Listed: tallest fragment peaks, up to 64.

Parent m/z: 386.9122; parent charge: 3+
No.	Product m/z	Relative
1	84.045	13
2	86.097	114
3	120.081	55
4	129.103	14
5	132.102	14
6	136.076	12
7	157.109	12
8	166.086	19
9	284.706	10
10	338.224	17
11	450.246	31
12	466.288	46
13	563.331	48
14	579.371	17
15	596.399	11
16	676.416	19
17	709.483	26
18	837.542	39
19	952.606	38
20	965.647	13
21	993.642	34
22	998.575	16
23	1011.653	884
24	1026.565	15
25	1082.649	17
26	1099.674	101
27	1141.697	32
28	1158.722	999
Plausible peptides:
  RRAVLLQRF (confidence 99%)
Formula: C52H91N19O11
Precursor error: +0.2 ppm
Matched intensity: 56%
Backbone bonds with an ion: 6 of 8
Organism: Homo sapiens
Stretches of unproven order: A3-V4
Fragment matches:
y1 +F 166.086
y3 +QR 450.246
y4 +L 563.331
y5 +L 676.416
b2++ +RR 157.109
b5 +AVL 596.399
b6 +L 709.483
b7 +Q 837.542
b8 +R 993.642
b4-NH3 466.288
b5-NH3 579.371
a8 965.647
precursor 1158.722
Imm-Q-NH3 84.045
Imm-L/I 86.097
Imm-F 120.081

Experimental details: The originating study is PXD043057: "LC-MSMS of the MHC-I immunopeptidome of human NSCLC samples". The sample comes from Homo sapiens. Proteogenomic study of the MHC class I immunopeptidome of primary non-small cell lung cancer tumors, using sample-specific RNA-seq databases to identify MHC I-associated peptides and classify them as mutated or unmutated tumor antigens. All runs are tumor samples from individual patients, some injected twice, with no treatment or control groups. No protease was used to prepare these peptides. Note that the instrument was orbitrap.